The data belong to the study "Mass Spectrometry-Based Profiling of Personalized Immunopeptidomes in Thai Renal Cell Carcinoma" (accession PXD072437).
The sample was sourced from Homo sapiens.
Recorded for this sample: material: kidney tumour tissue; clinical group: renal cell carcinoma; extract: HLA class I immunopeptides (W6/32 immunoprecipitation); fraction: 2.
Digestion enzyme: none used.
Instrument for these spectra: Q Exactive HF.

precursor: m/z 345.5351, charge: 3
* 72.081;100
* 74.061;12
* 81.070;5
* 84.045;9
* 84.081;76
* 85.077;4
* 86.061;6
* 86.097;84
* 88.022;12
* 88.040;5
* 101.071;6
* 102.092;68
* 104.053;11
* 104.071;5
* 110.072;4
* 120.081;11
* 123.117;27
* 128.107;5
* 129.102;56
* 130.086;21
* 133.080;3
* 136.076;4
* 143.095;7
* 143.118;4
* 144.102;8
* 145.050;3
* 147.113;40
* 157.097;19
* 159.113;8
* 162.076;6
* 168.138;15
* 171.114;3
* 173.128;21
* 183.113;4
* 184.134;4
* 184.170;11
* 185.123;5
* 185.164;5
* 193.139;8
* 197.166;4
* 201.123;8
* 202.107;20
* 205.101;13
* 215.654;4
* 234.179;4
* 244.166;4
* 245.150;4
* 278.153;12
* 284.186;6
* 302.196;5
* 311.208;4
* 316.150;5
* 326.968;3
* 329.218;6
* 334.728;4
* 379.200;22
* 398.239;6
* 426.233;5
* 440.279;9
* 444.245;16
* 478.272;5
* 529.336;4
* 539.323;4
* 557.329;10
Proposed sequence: KSLDLVTMK
Chance of being right: 0.99
Could also be: nothing close
Monoisotopic mass: 1033.5842 Da; Precursor error: -0.7 ppm; Matched intensity: 56%; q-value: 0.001; Residues the ladder does not order: K1-L3
Annotated peaks:
147.113	y1
74.061	y1^2
278.153	y2
379.200	y3
478.272	y4
329.218	b3
444.245	b4
557.329	b5
129.102	y1-H2O
130.086	y1-NH3
311.208	b3-H2O
426.233	b4-H2O
539.323	b5-H2O
529.336	a5
316.150	int(SLD)
72.081	Imm-V
84.081	Imm-K-NH3
86.097	Imm-L/I
88.040	Imm-D
104.053	Imm-M